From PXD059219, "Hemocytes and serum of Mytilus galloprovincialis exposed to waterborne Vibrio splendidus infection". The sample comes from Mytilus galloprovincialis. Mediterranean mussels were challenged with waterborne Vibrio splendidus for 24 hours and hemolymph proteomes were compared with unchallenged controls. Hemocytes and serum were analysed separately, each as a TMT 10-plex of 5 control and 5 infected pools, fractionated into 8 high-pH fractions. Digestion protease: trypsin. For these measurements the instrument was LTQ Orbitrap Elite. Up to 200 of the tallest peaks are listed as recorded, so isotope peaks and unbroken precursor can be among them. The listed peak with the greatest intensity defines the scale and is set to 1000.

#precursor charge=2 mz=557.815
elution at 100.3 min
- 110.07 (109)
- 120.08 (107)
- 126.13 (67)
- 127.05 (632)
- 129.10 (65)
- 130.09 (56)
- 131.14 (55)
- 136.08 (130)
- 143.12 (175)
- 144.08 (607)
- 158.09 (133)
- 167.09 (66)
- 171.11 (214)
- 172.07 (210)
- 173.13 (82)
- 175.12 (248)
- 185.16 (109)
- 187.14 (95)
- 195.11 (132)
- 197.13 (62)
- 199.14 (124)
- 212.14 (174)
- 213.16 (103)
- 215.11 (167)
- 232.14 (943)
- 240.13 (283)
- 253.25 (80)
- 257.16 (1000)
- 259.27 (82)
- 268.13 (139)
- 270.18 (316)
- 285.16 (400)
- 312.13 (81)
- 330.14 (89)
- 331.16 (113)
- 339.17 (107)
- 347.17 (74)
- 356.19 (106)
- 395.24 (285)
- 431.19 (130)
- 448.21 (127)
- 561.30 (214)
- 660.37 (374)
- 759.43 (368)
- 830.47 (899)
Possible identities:
- (+57.02)-NIAVVITDGR (very likely, 85%)
Modified residues: carbamidomethylation on the N-terminus
Elemental formula: C47H83N15O16
Explained intensity: 73%
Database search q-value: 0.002
Protein: VWFA domain-containing protein (MGAL_10B006511, A0A8B6CSF4)
Taxon: Mytilus galloprovincialis
Residues the ladder does not order: none
Explained peaks:
AV-CO internal 143.12
a1+ 144.08
y1-NH3+ 158.09
AV internal 171.11
b1+ 172.07
y1+ 175.12
VI-CO internal 185.16
VV internal 199.14
VI internal 213.16
y2-NH3+ 215.11
y2+ 232.14
a2+ 257.16
b2-NH3+ 268.13
AVV internal 270.18
b2+ 285.16
y3-NH3+ 330.14
b3-NH3+ 339.17
y3+ 347.17
b3+ 356.19
y4-NH3+ 431.19
y4+ 448.21
y5+ 561.30
y6+ 660.37
y7+ 759.43
y8+ 830.47